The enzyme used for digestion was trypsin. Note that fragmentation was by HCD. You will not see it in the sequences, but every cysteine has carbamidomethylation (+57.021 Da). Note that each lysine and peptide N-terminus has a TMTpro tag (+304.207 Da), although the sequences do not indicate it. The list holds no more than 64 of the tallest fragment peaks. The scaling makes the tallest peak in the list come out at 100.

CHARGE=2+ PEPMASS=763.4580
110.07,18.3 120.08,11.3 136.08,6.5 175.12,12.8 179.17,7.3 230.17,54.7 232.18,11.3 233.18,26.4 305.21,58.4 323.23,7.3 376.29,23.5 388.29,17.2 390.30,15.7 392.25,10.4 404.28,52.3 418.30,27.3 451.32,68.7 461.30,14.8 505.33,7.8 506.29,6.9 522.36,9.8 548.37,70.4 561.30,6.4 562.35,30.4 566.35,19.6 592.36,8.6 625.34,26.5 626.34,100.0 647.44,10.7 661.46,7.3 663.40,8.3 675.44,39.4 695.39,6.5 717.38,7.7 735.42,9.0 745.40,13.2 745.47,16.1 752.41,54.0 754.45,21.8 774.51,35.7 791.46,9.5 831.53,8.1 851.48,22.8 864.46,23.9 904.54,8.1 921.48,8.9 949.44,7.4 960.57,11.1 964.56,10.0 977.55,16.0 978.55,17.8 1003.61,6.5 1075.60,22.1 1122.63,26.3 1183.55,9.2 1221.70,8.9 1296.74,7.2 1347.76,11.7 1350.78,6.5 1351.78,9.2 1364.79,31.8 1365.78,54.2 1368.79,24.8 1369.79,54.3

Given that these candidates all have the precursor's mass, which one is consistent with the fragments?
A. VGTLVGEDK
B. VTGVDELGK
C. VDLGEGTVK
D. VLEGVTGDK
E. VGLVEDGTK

A, which is VGTLVGEDK.

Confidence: 0.99
Peaks accounted for:
y1+ 451.32
y2+ 566.35
y3+ 695.39
y4+ 752.41
y5+ 851.48
y6+ 964.56
y8+ 1122.63
b1+ 404.28
b2+ 461.30
b3+ 562.35
b4+ 675.44
b5+ 774.51
b6+ 831.53
b7+ 960.57
b8+ 1075.60
a1+ 376.29
a4+ 647.44
parent-H2O++ 754.45
intact tag 305.21